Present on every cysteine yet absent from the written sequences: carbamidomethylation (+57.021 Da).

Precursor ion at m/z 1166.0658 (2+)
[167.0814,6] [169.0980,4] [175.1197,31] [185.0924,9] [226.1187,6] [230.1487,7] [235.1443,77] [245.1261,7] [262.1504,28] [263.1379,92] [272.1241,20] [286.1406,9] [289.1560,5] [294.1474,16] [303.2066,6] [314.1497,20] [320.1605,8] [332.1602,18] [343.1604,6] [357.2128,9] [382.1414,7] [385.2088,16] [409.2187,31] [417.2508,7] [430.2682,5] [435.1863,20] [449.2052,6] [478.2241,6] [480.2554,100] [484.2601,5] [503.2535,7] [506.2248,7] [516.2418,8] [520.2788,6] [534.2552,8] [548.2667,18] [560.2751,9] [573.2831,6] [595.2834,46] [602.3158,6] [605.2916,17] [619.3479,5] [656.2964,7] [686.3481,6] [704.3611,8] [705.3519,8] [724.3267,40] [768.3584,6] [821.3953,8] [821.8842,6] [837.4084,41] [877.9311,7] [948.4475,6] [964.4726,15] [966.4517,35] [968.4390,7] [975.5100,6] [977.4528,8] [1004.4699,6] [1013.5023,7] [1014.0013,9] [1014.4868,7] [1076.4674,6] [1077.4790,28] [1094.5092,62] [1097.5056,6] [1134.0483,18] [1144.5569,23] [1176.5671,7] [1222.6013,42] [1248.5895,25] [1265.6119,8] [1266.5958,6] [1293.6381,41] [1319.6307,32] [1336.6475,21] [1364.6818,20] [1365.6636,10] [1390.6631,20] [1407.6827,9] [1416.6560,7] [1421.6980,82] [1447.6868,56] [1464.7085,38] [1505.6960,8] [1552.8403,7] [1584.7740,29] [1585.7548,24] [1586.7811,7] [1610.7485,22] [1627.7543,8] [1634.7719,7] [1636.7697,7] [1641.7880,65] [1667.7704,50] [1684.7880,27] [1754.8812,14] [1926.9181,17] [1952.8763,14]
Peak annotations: no ion series assigned
Putative peptide: unassigned

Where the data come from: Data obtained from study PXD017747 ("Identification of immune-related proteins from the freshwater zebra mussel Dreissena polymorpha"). organism=Dreissena polymorpha. Proteins were proteolysed with trypsin. Tandem mass spectra were obtained on Q Exactive HF.